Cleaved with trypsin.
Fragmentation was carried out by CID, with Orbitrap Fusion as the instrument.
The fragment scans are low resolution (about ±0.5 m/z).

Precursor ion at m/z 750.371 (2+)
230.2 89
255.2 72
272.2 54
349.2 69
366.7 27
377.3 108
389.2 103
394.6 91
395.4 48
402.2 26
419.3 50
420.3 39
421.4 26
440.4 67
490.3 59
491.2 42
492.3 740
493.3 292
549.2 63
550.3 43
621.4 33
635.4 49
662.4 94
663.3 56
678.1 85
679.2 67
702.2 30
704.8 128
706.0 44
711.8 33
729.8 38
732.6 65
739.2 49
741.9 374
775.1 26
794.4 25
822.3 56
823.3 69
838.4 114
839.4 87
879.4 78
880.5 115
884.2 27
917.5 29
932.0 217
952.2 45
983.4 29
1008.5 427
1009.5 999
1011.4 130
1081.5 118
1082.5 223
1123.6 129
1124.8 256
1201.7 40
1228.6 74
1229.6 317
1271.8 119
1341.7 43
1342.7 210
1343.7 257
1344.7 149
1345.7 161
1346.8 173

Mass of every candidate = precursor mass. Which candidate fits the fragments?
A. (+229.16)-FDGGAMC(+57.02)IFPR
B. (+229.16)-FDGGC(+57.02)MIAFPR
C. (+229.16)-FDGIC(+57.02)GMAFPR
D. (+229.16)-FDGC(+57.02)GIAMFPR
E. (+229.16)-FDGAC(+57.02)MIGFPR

The answer is C. The b and y ion matches total 10 for A, 10 for B, 16 for C, 12 for D and 11 for E.

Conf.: 99%
What each peak is: y2-NH3 = 255.2; y2 = 272.2; a1 = 349.2; b1 = 377.3; y3-NH3 = 402.2; y3 = 419.3; y4 = 490.3; b2 = 492.3; b2 M+1 = 493.3; b3 = 549.2; y5 = 621.4; b4 = 662.4; a5 = 794.4; b5 = 822.3; y7 = 838.4; b6 = 879.4; y9 = 1008.5; b8 = 1081.5; y10 = 1123.6; b9 = 1228.6